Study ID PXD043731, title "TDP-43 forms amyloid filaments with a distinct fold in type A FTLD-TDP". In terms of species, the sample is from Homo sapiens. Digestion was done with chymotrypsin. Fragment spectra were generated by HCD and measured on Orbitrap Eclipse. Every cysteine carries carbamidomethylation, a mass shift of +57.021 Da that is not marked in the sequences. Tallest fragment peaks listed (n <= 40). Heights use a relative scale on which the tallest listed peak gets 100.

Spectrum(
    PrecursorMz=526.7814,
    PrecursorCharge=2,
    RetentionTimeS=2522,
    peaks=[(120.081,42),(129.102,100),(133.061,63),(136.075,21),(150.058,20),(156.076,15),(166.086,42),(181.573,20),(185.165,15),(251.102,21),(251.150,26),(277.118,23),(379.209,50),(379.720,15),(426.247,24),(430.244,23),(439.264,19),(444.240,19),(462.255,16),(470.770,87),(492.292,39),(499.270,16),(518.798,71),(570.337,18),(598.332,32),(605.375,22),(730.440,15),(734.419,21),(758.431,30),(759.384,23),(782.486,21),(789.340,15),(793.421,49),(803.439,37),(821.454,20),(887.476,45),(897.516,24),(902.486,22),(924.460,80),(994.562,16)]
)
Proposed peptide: KMSRALAEF [very high, 99%]
Modified residues: none | Molecular formula: C46H77N13O13S | Theoretical neutral mass: 1051.5485 Da | Intensity explained: 28% | Backbone bonds with an ion: 4 of 8 | Protein's organism: Homo sapiens | Residues whose order the peaks leave open: S3-A7
Assignments: immonium F at 120.081, y1 at 166.086, y2-H2O at 277.118, b7²⁺ at 379.720, b8²⁺ at 444.240, a7 at 730.440, b7 at 758.431, y7 at 793.421, b8 at 887.476, y8 at 924.460